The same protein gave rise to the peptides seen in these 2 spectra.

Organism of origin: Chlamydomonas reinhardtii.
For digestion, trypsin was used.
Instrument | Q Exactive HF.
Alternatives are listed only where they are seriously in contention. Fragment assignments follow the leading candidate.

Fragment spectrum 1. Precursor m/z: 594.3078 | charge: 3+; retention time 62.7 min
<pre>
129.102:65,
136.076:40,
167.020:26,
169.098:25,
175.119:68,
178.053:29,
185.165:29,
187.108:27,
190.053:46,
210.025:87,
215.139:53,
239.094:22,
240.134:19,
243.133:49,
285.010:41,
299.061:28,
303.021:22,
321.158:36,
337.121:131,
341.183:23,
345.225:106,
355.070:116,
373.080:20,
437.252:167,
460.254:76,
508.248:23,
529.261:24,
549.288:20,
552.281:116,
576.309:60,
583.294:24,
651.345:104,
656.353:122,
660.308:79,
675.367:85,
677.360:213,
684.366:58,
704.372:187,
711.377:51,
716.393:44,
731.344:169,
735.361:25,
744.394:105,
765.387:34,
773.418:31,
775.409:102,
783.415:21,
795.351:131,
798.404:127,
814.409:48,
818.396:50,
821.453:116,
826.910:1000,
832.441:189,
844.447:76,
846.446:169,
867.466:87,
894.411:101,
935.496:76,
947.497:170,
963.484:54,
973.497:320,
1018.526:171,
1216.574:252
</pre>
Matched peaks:
y1 +R	175.119
y3 +VY	437.252
y4 +D	552.281
y5 +V	651.345
y7 +GL	821.453
y8 +N	935.496
y14^2	798.404
y15^2 +G	826.910
y2-NH3	321.158
y15-NH3^2	818.396
b2-NH3	169.098
imm. Y	136.076
First choice: KGGGDRQFNGLVDVYR, 99%

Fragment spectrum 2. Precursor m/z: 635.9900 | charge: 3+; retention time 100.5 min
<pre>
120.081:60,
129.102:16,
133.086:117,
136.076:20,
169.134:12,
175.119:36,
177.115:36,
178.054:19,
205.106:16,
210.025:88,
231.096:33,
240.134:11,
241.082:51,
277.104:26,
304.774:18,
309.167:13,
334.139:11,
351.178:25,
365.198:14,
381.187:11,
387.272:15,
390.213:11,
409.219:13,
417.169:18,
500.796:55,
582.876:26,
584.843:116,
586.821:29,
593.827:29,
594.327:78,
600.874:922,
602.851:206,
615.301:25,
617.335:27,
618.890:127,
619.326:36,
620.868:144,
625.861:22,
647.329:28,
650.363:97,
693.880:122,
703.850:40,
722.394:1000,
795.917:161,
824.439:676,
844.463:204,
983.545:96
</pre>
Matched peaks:
y1 +R	175.119
y3 +VI	387.272
y8	844.463
y10^2 +WR	593.827
y11^2 +L	650.363
y12^2 +S	693.880
y13^2 +G	722.394
y15^2 +GF	824.439
y9-NH3	983.545
b2-H2O	241.082
a2	231.096
int. EGF	334.139
imm. F	120.081
First choice: EEGFGSLWRGNTANVIR, 99%

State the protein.
ADP,ATP carrier protein (ABT, P27080).

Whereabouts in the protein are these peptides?
EEGFGSLWRGNTANVIR (65-81), KGGGDRQFNGLVDVYR (149-164).

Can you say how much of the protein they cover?
Coverage by residue: 33 of 308 (11%).